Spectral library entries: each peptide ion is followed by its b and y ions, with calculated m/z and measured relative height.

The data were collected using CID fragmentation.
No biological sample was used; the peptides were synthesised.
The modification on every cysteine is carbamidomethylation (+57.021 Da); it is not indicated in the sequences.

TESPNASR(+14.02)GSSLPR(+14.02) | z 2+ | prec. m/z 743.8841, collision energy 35
286.187  5% y2+
399.271  2% y3+
479.775  4% y9++
486.303  1% y4+
529.225  1% b5+
573.336  2% y5+
585.323  5% y11++
600.262  4% b6+
601.294  2% b12++
628.839  100% y12++
630.357  17% y6+
687.294  2% b7+
693.360  1% y13++
857.411  3% b8+
914.433  1% b9+
1088.497  1% b11+
1201.581  14% b12+
1298.634  3% b13+

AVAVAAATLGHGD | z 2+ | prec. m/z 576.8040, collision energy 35
171.113  7% b2+
191.066  6% y2+
242.150  30% b3+
300.143  2% y6++
328.125  47% y3+
335.661  1% y7++
341.218  31% b4+
371.180  2% y8++
385.147  85% y4+
406.698  2% y9++
412.255  37% b5+
456.233  12% y10++
481.775  29% b11++
483.293  51% b6+
491.751  23% y11++
498.231  55% y5+
510.285  68% b12++
541.285  17% y12++
554.330  82% b7+
599.278  62% y6+
655.377  39% b8+
670.315  58% y7+
741.353  93% y8+
768.461  42% b9+
812.390  100% y9+
825.483  52% b10+
911.458  23% y10+
962.542  35% b11+
982.495  47% y11+
1019.563  4% b12+

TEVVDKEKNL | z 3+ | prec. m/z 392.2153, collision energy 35
231.098  24% b2+
246.145  2% y2+
316.192  8% y5++
330.166  3% b3+
374.240  8% y3+
423.240  11% y7++
465.251  2% b8++
472.774  100% y8++
503.282  2% y4+
522.272  4% b9++
537.295  27% y9++
544.261  1% b5+
746.404  3% y6+

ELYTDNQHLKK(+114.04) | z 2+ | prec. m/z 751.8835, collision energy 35
243.134  6% b2+
261.156  35% y1+
384.230  1% y5++
389.251  42% y2+
406.197  3% b3+
441.251  7% y6++
498.765  10% y7++
501.220  4% b8++
502.335  29% y3+
507.245  4% b4+
549.289  32% y8++
557.762  2% b9++
621.809  12% b10++
622.272  22% b5+
630.820  100% y9++
639.394  38% y4+
687.362  32% y10++
736.315  7% b6+
767.452  4% y5+
864.373  8% b7+
881.495  57% y6+
996.522  25% y7+
1001.432  18% b8+
1097.570  47% y8+
1114.516  30% b9+
1242.611  32% b10+
1260.633  10% y9+

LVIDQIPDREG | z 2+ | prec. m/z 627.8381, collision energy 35
213.160  6% b2+
326.244  3% b3+
361.183  3% y3+
441.271  5% b4+
476.210  7% y4+
521.762  17% y9++
525.801  9% b9++
569.329  18% b5+
571.296  6% y10++
573.263  100% y5+
590.322  35% b10++
682.413  46% b6+
686.347  15% y6+
779.466  2% b7+
814.405  9% y7+
894.493  2% b8+
929.432  16% y8+
1042.516  20% y9+
1050.594  5% b9+

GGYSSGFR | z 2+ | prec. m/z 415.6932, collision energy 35
175.119  6% y1+
233.624  5% y4++
277.140  5% y5++
278.114  38% b3+
322.187  8% y2+
358.672  72% y6++
365.146  40% b4+
379.209  56% y3+
387.182  3% y7++
452.178  22% b5+
466.241  70% y4+
509.199  4% b6+
553.273  100% y5+
656.267  5% b7+
716.336  7% y6+

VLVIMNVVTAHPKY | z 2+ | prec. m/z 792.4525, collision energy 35
310.176  10% y2+
312.228  22% b3+
407.229  61% y3+
408.224  8% y7++
425.312  9% b4+
457.758  7% y8++
514.780  3% y9++
544.288  30% y4+
556.353  8% b5+
580.300  10% y10++
615.325  21% y5+
636.842  42% y11++
670.396  9% b6+
686.376  71% y12++
701.916  41% b13++
716.373  74% y6+
742.918  15% y13++
769.464  34% b7+
815.441  75% y7+
868.532  15% b8+
914.509  26% y8+
969.580  8% b9+
1028.552  72% y9+
1040.617  12% b10+
1159.593  82% y10+
1177.676  100% b11+
1272.677  42% y11+
1274.729  3% b12+
1371.745  14% y12+

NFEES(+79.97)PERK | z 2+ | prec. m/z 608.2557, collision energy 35
262.119  26% b2+
303.214  32% y2+
348.657  1% y5++
391.161  29% b3+
413.179  3% y6++
432.257  6% y3+
477.700  3% y7++
520.204  19% b4+
529.309  73% y4+
535.203  5% b8++
551.234  100% y8++
687.202  4% b5+
696.308  25% y5+
825.350  25% y6+
913.298  8% b7+
954.393  20% y7+
1069.399  16% b8+

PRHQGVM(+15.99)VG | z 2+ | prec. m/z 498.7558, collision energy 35
175.108  2% y2+
254.161  10% b2+
322.143  7% y3+
338.188  13% b6++
391.220  9% b3+
411.706  100% b7++
421.212  13% y4+
450.229  5% y8++
461.240  64% b8++
478.233  4% y5+
519.279  15% b4+
576.300  5% b5+
606.292  6% y6+
675.369  24% b6+
743.350  10% y7+
822.404  3% b7+

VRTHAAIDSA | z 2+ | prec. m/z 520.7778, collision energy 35
177.087  2% y2+
256.177  4% b2+
283.164  7% b5++
292.114  4% y3+
318.682  17% b6++
375.224  26% b7++
405.198  4% y4+
432.738  100% b8++
471.244  6% y9++
476.235  62% y5+
494.283  12% b4+
547.272  3% y6+
565.320  14% b5+
636.358  21% b6+
749.442  29% b7+
785.379  28% y8+
864.469  7% b8+

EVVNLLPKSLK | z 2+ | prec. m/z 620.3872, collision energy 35
229.118  11% b2+
328.187  5% b3+
343.234  2% y6++
347.229  11% y3+
399.776  2% y7++
442.230  5% b4+
456.797  16% y8++
475.324  4% y4+
506.332  77% y9++
547.334  2% b10++
555.314  30% b5+
572.377  100% y5+
668.398  14% b6+
685.461  62% y6+
798.545  25% y7+
912.588  39% y8+
980.578  2% b9+
1011.656  21% y9+
1093.662  9% b10+

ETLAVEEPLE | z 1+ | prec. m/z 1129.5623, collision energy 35
358.197  8% y3+
415.219  3% b4+
487.240  10% y4+
514.287  6% b5+
616.282  7% y5+
643.330  8% b6+
715.351  5% y6+
772.372  67% b7+
786.388  9% y7+
869.425  14% b8+
899.472  5% y8+
982.509  100% b9+
1000.520  30% y9+

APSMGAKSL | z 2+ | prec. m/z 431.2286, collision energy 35
132.102  3% y1+
169.097  16% b2+
219.134  14% y2+
238.147  2% y5++
256.129  6% b3+
303.668  2% y6++
347.229  16% y3+
365.681  8% b8++
387.170  19% b4+
395.710  100% y8++
418.266  5% y4+
444.191  2% b5+
475.287  53% y5+
515.228  4% b6+
606.328  14% y6+
643.323  18% b7+
693.360  45% y7+
730.355  6% b8+
790.413  2% y8+

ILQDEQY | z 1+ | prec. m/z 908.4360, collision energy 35
310.140  3% y2+
355.234  12% b3+
439.182  3% y3+
470.261  13% b4+
554.209  9% y4+
599.304  57% b5+
682.268  34% y5+
727.362  100% b6+
795.352  4% y6+